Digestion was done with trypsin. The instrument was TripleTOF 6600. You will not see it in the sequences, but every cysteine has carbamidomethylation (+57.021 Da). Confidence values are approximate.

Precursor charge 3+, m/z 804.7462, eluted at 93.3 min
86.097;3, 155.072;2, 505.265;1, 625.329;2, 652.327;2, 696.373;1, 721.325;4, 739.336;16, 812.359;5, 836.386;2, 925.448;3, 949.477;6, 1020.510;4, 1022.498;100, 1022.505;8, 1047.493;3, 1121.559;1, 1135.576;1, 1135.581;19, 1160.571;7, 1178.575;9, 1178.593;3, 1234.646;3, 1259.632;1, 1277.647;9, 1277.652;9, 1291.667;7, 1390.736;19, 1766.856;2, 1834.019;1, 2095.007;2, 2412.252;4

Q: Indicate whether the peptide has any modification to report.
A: No modification to report.

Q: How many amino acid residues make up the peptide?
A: 24 amino acid residues.

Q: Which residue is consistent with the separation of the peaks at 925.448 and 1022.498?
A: Gap: 97.050 | Match: proline (P) | Residue mass: 97.053

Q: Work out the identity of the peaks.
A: 505.265 (y5) | 652.327 (y6) | 812.359 (y7) | 925.448 (y8) | 1022.498 (y9) | 1135.581 (y10) | 1234.646 (y11) | 1291.667 (y12) | 739.336 (b8) | 836.386 (b9) | 949.477 (b10) | 1020.510 (b11) | 1121.559 (b12) | 1178.575 (b13) | 1277.647 (b14) | 1390.736 (b15) | 721.325 (b8-H2O) | 1160.571 (b13-H2O) | 1259.632 (b14-H2O) | 86.097 (Imm-L/I)

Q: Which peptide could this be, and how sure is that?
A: AGHTGSLDPLATGVLPLCFGEATK, probability 99%

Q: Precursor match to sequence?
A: Error in ppm: +0.5 (calculated m/z 804.7458).

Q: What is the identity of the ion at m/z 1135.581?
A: The peak at m/z 1135.581 is assigned to y10, which represents the last 10 residues (LPLCFGEATK), charge 1+.